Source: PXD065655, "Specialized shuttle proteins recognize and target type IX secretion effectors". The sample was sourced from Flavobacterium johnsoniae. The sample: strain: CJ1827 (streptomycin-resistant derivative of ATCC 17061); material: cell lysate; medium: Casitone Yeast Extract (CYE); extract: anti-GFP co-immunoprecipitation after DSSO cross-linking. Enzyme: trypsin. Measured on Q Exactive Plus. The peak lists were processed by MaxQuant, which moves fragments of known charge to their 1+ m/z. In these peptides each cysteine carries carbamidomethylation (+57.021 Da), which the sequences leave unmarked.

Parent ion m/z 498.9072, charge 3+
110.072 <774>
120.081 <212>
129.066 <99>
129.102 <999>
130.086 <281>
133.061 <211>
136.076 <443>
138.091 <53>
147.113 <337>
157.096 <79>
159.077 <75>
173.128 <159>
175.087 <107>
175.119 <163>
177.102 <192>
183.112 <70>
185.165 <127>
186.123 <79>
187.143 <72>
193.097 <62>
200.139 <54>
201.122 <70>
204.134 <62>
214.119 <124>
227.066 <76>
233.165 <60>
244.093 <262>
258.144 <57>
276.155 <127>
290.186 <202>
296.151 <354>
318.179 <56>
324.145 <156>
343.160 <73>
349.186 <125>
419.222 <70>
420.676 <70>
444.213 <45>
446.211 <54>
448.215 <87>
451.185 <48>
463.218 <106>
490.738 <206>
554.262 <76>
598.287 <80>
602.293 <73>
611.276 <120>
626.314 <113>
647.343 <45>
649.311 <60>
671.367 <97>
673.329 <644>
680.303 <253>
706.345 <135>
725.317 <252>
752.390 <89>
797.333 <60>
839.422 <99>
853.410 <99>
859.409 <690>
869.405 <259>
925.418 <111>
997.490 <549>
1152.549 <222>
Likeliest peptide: DQVNIKENYDEK
Posterior probability: 99%
Chemical formula: C63H99N17O25
Theoretical neutral mass: 1493.6998 Da
Precursor mass error: -0.0 ppm
Cleavages seen: 6 of 11
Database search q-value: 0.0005
Measured neutral mass: 1493.700 Da
Stretches of unproven order: D1-Q2, N4-I5, E7-D10
Assigned peaks: y1-H2O 129.102; y1-NH3 130.086; immonium Y 136.076; y1 147.113; b2-NH3 227.066; b2 244.093; y2-H2O 258.144; y2 276.155; b3 343.160; y7 2+ 463.218; y10 2+ 626.314; y6 797.333; y7 925.418; y9 1152.549